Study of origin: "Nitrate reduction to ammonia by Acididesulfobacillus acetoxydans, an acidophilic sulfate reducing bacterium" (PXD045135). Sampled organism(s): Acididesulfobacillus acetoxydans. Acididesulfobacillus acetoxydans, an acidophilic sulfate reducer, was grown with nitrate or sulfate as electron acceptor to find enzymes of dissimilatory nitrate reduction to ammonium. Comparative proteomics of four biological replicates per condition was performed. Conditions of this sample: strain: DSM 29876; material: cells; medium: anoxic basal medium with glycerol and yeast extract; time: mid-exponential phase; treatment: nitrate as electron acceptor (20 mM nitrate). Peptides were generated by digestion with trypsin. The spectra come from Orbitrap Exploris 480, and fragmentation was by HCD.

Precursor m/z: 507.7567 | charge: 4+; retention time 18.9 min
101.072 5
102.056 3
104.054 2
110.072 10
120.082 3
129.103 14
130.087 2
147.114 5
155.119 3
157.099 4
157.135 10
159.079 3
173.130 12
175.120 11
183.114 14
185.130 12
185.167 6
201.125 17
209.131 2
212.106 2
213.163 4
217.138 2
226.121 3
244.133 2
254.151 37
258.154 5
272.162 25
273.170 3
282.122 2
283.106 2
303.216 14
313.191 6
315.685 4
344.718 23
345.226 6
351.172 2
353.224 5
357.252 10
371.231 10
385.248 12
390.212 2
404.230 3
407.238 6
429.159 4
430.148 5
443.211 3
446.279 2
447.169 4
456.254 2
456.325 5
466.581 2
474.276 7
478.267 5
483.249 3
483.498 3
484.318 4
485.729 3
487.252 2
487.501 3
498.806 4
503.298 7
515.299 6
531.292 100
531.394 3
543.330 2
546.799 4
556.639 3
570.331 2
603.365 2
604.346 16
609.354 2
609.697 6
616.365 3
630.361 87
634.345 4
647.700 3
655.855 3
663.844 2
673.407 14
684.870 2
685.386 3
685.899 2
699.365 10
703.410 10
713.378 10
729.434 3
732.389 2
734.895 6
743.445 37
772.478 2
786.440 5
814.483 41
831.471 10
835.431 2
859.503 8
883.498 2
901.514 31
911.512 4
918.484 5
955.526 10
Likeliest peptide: QGNM(+15.99)LASAFHPELTPDKR - high
Modified residues: oxidation on M4
Molecular formula: C87H138N26O28S
Calculated mass: 2026.9895 Da
Precursor error: +4.1 ppm
Share of listed intensity explained: 14%
Bond coverage: 10 of 17
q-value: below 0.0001
From protein: Pyridoxal 5'-phosphate synthase subunit PdxT (pdxT, A0A8S0XUY0)
Position in protein: 154-171
Species: Acididesulfobacillus acetoxydans
Measured neutral mass: 2026.998 Da
Residues whose order the peaks leave open: Q1-M4, A8-F9, P11-E12, L13-T14, P15-D16
Peak annotations:
- y2, 303.216
- y1, 175.120
- y12 2+, 699.365
- immonium H, 110.072
- y8, 955.526
- y4, 515.299
- y13 2+, 734.895
- y8 2+, 478.267
- b4-NH3, 430.148
- y4 2+, 258.154
- a1, 101.072
- b4, 447.169
- y9 2+, 546.799
- b4-H2O, 429.159
- immonium F, 120.082
- y11 2+, 655.855
- y6, 729.434
- immonium E, 102.056
- immonium M, 104.054
- b3-NH3, 283.106
- y12 3+, 466.581
- b3-H2O, 282.122
Probably co-isolated: LSALVGEAVR [z=2] - b2 201.125, b3 272.162, y3 345.226, b4 385.248, b5 484.318, y5 531.292, y6 630.361, y7 743.445, y8 814.483, y9 901.514